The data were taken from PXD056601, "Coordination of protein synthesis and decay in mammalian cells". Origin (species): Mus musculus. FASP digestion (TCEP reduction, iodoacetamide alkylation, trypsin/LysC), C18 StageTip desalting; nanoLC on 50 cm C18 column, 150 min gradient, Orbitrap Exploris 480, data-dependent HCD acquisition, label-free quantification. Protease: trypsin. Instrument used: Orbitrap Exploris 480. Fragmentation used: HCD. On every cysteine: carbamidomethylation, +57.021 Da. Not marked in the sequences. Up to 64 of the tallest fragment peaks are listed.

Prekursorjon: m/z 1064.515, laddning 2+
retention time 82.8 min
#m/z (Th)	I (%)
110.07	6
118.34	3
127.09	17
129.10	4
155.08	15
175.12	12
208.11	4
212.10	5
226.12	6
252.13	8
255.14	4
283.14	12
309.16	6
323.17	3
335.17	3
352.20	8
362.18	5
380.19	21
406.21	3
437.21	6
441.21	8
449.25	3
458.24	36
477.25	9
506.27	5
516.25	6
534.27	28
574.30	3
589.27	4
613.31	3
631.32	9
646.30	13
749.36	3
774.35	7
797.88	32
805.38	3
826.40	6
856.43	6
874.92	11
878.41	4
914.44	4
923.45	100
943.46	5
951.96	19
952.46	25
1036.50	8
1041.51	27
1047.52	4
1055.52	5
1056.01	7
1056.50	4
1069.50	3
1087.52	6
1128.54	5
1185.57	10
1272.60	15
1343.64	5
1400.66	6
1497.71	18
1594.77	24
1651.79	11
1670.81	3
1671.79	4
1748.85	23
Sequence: GPAGPPGPPGASGSPGLQGMPGER
Probability correct: 99%
Modified residues: none
Molecular formula: C90H142N28O30S
Cleavages seen: 18 of 23
From protein: Collagen alpha-1(III) chain (Col3a1, P08121)
Measured neutral mass: 2127.015 Da
Ion assignments: 127.09 a2, 155.08 b2, 175.12 y1, 208.11 b3-H2O, 226.12 b3, 252.13 int. GPP, 255.14 a4, 283.14 b4, 309.16 int. GPPG, 323.17 int. PAGP, 352.20 a5, 362.18 b5-H2O, 380.19 b5, 406.21 int. PGPPG, 441.21 y4-NH3, 449.25 a6, 458.24 y4, 477.25 b6, 506.27 a7, 516.25 b7-H2O, 534.27 b7, 589.27 y5, 613.31 b8-H2O, 631.32 b8, 646.30 y6, 749.36 y16++, 774.35 y7, 797.88 y17++, 826.40 y18++, 856.43 b11, 874.92 y19++, 914.44 y20-H2O++, 923.45 y20++, 943.46 b12, 951.96 y21++, 952.46 y21++ isotope, 1041.51 y10, 1055.52 precursor-H2O++, 1056.01 precursor-NH3++, 1069.50 b14-H2O, 1087.52 b14, 1128.54 y11, 1185.57 y12, 1272.60 y13, 1343.64 y14, 1400.66 y15, 1497.71 y16, 1594.77 y17, 1651.79 y18, 1670.81 b20, 1748.85 y19